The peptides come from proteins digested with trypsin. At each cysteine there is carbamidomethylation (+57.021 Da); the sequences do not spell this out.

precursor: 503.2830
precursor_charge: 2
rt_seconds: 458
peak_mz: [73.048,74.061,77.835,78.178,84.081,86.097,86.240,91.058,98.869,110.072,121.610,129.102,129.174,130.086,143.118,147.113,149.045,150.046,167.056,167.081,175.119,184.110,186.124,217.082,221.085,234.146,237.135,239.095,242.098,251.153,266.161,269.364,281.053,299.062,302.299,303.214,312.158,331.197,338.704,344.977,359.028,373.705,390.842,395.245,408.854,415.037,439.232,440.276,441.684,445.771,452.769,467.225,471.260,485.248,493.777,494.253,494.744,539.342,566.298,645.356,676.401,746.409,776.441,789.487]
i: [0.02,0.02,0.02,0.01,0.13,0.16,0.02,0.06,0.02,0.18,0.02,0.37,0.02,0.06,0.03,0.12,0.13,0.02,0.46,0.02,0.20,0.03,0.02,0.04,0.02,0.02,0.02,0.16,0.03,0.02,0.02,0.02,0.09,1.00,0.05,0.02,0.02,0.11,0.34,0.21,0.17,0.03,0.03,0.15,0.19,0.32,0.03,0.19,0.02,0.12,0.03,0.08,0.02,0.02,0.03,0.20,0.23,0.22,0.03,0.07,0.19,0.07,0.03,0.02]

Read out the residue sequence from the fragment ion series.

Taking the precursor at m/z 503.2830 with its charge of 2+, we get a neutral mass of 1004.551 Da.

y-ion series, C-terminus onward, starting at 19.018 (water plus a proton):
y1 175.119: +156.101 = R
y2 303.214: +128.095 = K
y3 440.276: +137.062 = H
y4 539.342: +99.066 = V
y5 676.401: +137.059 = H
y6 789.487: +113.086 = L/I
Last y ion to MH+: 216.07 = a mass that would fit D + T, or E + S

b ions, from the N-terminus, starting at a proton (1.007):
b2 217.082: +216.075 = a mass that would fit D + T, or E + S
b4 467.225: +250.143 = a mass that would fit H + L/I
b5 566.298: +99.073 = V
MH+ - H2O - last b ion: 421.25 = an unresolved gap

That gives {216.075}LHVHKR; these steps do not settle the rest. L = Leu or Ile.

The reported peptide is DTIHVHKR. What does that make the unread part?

216.075 = DT (calculated 216.075)
The whole peptide comes to 1004.552 Da, against 1004.551 measured.

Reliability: 99%
Peak labels: y5++ (338.704), y4 (539.342), y1 (175.119), y3 (440.276), y5 (676.401), H immonium (110.072), L/I immonium (86.097), y6++ (395.245), K-NH3 immonium (84.081), y7++ (445.771), b4 (467.225), b2 (217.082), a4 (439.232), b5 (566.298), T immonium (74.061), y6 (789.487), y2 (303.214), b3-H2O (312.158)